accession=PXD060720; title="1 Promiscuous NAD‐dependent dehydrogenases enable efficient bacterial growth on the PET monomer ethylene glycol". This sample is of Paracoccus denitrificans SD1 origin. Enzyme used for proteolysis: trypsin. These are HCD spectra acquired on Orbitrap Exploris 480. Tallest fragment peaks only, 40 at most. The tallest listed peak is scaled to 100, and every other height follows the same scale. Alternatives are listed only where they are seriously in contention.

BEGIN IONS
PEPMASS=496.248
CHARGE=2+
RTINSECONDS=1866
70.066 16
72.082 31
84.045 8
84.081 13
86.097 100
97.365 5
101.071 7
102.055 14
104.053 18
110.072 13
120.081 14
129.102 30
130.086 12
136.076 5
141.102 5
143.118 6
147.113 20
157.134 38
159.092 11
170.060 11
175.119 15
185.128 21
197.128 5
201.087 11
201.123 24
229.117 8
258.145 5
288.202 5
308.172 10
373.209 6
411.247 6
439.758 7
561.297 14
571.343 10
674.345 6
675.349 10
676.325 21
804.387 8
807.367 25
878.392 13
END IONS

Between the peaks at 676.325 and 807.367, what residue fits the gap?
The difference is 131.042, which corresponds to methionine (M), residue mass 131.040.

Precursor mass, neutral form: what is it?
990.481 Da, from (m/z − 1.00728) × 2.

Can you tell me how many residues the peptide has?
Its length is 9 residues.

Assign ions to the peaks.
y1 (175.12); y2 (288.20); y5 (561.30); y6 (676.33); y7 (807.37); b2 (185.13); a2 (157.13); immonium E-H2O (84.05); immonium L/I (86.10); immonium E (102.06); immonium M (104.05)

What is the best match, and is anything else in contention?
  ALMDGSEIR | almost certain, 99%